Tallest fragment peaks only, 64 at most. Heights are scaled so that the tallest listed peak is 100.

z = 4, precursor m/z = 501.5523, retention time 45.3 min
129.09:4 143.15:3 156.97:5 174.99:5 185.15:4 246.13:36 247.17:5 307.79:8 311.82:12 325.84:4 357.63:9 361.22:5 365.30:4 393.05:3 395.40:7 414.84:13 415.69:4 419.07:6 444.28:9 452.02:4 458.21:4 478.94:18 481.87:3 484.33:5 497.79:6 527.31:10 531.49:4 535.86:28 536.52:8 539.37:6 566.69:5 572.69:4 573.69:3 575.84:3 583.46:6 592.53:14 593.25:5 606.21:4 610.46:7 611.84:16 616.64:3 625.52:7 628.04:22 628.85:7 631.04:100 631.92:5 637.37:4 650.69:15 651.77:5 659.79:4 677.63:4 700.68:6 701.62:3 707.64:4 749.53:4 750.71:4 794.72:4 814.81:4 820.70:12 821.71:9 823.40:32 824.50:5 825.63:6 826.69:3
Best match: IGLRPIVAINKVDRPDAR (0.99)
Error: +0.1 ppm
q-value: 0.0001
Taxon: Methylorubrum extorquens
Observed mass: 2002.180 Da
Order taken from the database: L3-I6, V12-P15, A17-R18
Fragment assignments: 246.13 [y2]; 361.22 [y3]; 414.84 [y7^2]; 478.94 [y8^2]; 535.86 [y9^2]; 357.63 [y9^3]; 592.53 [y10^2]; 628.04 [y11^2]; 677.63 [y12^2]; 611.84 [y16^3]; 631.04 [y17^3]; 650.69 [b6]; 749.53 [b7]; 820.70 [b8]; 651.77 [b6 13C]

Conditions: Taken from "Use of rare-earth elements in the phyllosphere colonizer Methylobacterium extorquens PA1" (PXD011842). The sample was taken from Methylorubrum extorquens PA1. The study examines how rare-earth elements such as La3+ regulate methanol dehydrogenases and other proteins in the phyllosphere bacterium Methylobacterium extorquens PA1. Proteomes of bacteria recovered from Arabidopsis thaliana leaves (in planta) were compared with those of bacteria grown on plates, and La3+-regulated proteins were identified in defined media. Sample details: strain: PA1; material: bacterial cells. Proteolytic enzyme: trypsin. Instrument: Orbitrap Fusion; fragmentation: HCD. Fragment m/z values are accurate only to about 0.5.